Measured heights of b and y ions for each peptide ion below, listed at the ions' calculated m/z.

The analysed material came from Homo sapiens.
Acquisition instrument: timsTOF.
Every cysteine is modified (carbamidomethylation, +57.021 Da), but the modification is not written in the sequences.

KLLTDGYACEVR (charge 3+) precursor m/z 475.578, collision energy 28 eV
[274.187] 35 [y2]
[403.230] 45 [y3]
[456.318] 37 [b4]
[563.261] 87 [y4]
[571.345] 24 [b5]
[628.366] 100 [b6]
[634.298] 54 [y5]
[791.430] 55 [b7]
[797.361] 20 [y6]
[1022.498] 47 [b9]

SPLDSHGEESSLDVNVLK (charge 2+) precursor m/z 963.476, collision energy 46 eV
[359.265] 36 [y3]
[413.203] 34 [b4]
[473.308] 100 [y4]
[572.377] 51 [y5]
[637.294] 8 [b6]
[694.315] 23 [b7]
[952.401] 50 [b9]
[1239.549] 33 [b12]

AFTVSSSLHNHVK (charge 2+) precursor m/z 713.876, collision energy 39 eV
[747.426] 37 [y6]
[921.490] 100 [y8]
[930.468] 34 [b9]
[1008.522] 30 [y9]
[1107.591] 52 [y10]

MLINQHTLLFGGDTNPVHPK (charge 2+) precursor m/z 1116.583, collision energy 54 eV
[381.224] 40 [y3]
[577.346] 100 [y5]
[600.317] 51 [b5]
[737.376] 25 [b6]
[792.436] 26 [y7]
[907.463] 37 [y8]
[951.508] 55 [b8]
[1021.506] 42 [y10]
[1211.661] 25 [b10]
[1281.659] 69 [y12]
[1394.743] 31 [y13]

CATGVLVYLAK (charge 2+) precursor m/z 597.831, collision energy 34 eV
[232.075] 71 [b2]
[331.234] 29 [y3]
[494.297] 100 [y4]
[602.297] 74 [b6]
[701.365] 52 [b7]
[706.450] 93 [y6]
[805.518] 67 [y7]
[862.540] 89 [y8]
[963.587] 50 [y9]
[1034.625] 50 [y10]

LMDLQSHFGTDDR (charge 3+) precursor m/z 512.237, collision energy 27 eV
[290.146] 33 [y2]
[405.173] 48 [y3]
[467.704] 100 [y8(2+)]
[506.221] 39 [y4]
[563.242] 35 [y5]
[588.276] 98 [y10(2+)]
[645.789] 51 [y11(2+)]
[710.310] 46 [y6]
[711.309] 85 [y12(2+)]
[847.369] 37 [y7]
[934.401] 52 [y8]
[1062.460] 54 [y9]
[1290.571] 18 [y11]

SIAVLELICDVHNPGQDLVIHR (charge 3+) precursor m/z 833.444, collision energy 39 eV
[272.160] 100 [b3]
[312.178] 24 [y2]
[319.211] 49 [y5(2+)]
[371.229] 41 [b4]
[425.262] 23 [y3]
[469.264] 26 [y8(2+)]
[484.313] 12 [b5]
[517.791] 40 [y9(2+)]
[524.330] 16 [y4]
[613.356] 39 [b6]
[637.414] 25 [y5]
[643.342] 33 [y11(2+)]
[692.876] 34 [y12(2+)]
[726.440] 24 [b7]
[750.389] 21 [y13(2+)]
[752.441] 32 [y6]
[830.405] 45 [y14(2+)]
[839.524] 19 [b8]
[880.500] 15 [y7]
[886.947] 40 [y15(2+)]
[937.521] 25 [y8]
[943.489] 33 [y16(2+)]
[1008.010] 35 [y17(2+)]
[1034.574] 25 [y9]
[1064.552] 53 [y18(2+)]
[1114.086] 23 [y19(2+)]
[1114.581] 19 [b10]
[1148.617] 31 [y10]
[1149.605] 37 [y20(2+)]
[1162.607] 3 [b21(2+)]
[1285.676] 22 [y11]

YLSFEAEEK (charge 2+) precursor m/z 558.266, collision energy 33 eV
[276.155] 33 [y2]
[277.155] 26 [b2]
[364.187] 35 [b3]
[405.198] 29 [y3]
[476.235] 100 [y4]
[605.278] 26 [y5]
[640.298] 14 [b5]
[752.346] 13 [y6]
[839.378] 80 [y7]
[840.377] 25 [b7]
[952.462] 11 [y8]

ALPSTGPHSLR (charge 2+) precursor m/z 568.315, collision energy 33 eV
[375.235] 62 [y3]
[609.347] 100 [y5]
[666.368] 47 [y6]
[767.416] 42 [y7]
[854.448] 53 [y8]
[951.501] 27 [y9]
[961.510] 23 [b10]

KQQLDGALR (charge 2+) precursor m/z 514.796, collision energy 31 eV
[288.203] 74 [y2]
[385.219] 62 [b3]
[416.262] 100 [y4]
[613.330] 25 [b5]
[644.373] 50 [y6]
[670.352] 21 [b6]
[772.431] 43 [y7]
[854.473] 38 [b8]
[900.490] 39 [y8]

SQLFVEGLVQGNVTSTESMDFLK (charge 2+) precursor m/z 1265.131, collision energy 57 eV
[329.182] 34 [b3]
[407.265] 10 [y3]
[476.250] 100 [b4]
[522.292] 41 [y4]
[575.319] 24 [b5]
[653.333] 26 [y5]
[704.361] 25 [b6]
[740.365] 26 [y6]
[761.383] 52 [b7]
[869.407] 30 [y7]
[874.467] 9 [b8]
[970.455] 27 [y8]
[973.535] 20 [b9]
[1057.487] 52 [y9]
[1101.594] 39 [b10]
[1158.535] 8 [y10]
[1158.615] 19 [b11]
[1257.603] 22 [y11]
[1371.646] 8 [y12]
[1371.727] 21 [b13]
[1428.667] 13 [y13]
[1556.726] 4 [y14]

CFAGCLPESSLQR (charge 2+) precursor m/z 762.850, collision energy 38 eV
[303.178] 80 [y2]
[308.106] 17 [b2]
[379.143] 19 [b3]
[436.165] 38 [b4]
[503.294] 36 [y4]
[709.280] 47 [b6]
[816.421] 100 [y7]
[929.505] 78 [y8]
[1089.536] 35 [y9]
[1146.557] 19 [y10]
[1217.594] 37 [y11]
[1364.663] 14 [y12]

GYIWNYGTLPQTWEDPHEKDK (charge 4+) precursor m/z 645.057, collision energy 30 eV
[334.176] 7 [b3]
[377.198] 91 [y6(2+)]
[390.235] 17 [y3]
[519.277] 42 [y4]
[520.255] 36 [b4]
[634.298] 59 [b5]
[642.796] 84 [y10(2+)]
[656.336] 49 [y5]
[706.826] 60 [y11(2+)]
[753.389] 100 [y6]
[755.352] 78 [y12(2+)]
[797.362] 31 [b6]
[854.383] 49 [b7]
[955.431] 53 [b8]
[972.460] 29 [y16(2+)]
[997.458] 15 [y8]
[1029.971] 35 [b17(2+)]
[1412.644] 38 [y11]

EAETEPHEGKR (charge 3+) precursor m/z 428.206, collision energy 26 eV
[313.672] 50 [y5(2+)]
[360.235] 91 [y3]
[362.198] 82 [y6(2+)]
[477.244] 48 [y8(2+)]
[489.278] 76 [y4]
[541.765] 62 [y9(2+)]
[626.337] 88 [y5]
[723.390] 100 [y6]
[852.432] 62 [y7]